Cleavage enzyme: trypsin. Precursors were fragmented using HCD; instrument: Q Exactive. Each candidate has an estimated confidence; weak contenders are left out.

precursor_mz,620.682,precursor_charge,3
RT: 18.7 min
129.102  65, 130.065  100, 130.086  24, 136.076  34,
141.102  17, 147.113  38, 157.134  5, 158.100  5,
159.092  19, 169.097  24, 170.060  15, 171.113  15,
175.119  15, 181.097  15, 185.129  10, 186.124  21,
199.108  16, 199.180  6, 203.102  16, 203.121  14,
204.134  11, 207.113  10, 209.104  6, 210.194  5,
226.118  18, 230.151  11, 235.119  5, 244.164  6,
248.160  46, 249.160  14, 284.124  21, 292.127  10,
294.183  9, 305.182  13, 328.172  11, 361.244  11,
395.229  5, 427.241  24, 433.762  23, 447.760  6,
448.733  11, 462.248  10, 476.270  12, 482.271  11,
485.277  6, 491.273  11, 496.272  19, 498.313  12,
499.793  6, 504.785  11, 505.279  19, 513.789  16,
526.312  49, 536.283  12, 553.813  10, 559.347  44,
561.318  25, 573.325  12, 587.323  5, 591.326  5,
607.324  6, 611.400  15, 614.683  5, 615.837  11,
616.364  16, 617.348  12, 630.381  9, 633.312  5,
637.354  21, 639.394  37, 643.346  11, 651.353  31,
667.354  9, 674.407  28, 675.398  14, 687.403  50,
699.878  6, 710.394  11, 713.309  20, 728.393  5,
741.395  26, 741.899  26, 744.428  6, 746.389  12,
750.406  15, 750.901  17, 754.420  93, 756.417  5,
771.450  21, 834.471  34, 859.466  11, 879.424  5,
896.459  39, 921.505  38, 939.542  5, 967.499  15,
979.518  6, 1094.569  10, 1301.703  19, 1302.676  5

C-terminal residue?
K, that is, lysine.

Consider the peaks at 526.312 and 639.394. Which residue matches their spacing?
Observed 113.082, residue mass 113.084, matched to leucine or isoleucine (L/I).

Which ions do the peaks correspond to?
| m/z | ion |
|---|---|
| 754.42 | b(7) |
| 129.10 | y(1)-H2O |
| 687.40 | y(7) |
| 526.31 | b(5) |
| 248.16 | y(2) |
| 559.35 | y(5) |
| 921.51 | y(9) |
| 147.11 | y(1) |
| 639.39 | b(6) |
| 834.47 | y(8) |
| 651.35 | b(12)++ |
| 741.90 | b(14)-H2O++ iso1 |
| 741.40 | b(14)-H2O++ |
| 130.09 | y(1)-NH3 |
| 169.10 | AP internal |
| 427.24 | b(4) |
| 1301.70 | b(12) |
| 505.28 | b(9)-NH3++ |
| 226.12 | GAP internal |
| 750.90 | b(14)++ iso1 |
| 141.10 | AP-CO internal |
| 199.11 | PT internal |
| 513.79 | b(9)++ |
| 181.10 | PT-H2O internal |
| 171.11 | PT-CO internal |
| 750.41 | b(14)++ |
| 611.40 | a(6) |
| 498.31 | a(5) |
| 230.15 | y(2)-H2O |
| 504.79 | b(9)-H2O++ |
| 615.84 | b(11)++ |
| 328.17 | b(3) |
| 361.24 | y(3) |
| 292.13 | SFG internal |
| 553.81 | y(10)++ |
| 630.38 | y(6) |
| 607.32 | b(11)-NH3++ |
| 699.88 | b(13)++ |
| 939.54 | b(8) |
| 614.68 | precursor-H2O+++ |
| 587.32 | b(10)++ |

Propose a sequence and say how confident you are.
{"GRNVVLDK[Carbamidomethyl]SFGAPTITK": "high"}

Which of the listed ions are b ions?
b3, b4, b5, b6, b7, b8, b9, b10, b11, b12, b13 and b14.